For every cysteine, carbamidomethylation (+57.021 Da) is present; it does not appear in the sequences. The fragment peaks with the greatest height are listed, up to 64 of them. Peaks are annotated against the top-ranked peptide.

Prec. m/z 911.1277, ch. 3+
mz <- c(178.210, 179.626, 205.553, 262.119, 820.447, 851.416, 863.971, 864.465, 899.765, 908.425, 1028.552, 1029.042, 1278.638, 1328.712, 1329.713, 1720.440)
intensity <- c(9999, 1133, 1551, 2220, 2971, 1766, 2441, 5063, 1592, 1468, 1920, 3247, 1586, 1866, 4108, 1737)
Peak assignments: [(1328.712, "y10"), (820.447, "y13²⁺ +PTL"), (863.971, "y14²⁺ +S"), (1028.552, "y17²⁺ +DTI"), (262.119, "b2 +FN")]
Match: FNGEDIDTISPTLGFNIK(+114.04)TLEHR
Posterior probability: 60%
Also possible: anything else (confidence 40%)
Observed mass: 2730.361 Da

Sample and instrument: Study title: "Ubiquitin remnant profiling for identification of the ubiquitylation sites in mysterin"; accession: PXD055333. Organism of origin: Homo sapiens. Sample conditions: strain: HEK293T; material: cells; extract: K-ε-GG ubiquitin remnant peptide enrichment. For digestion, trypsin was used. Precursors were fragmented using HCD; instrument: Orbitrap Fusion Lumos.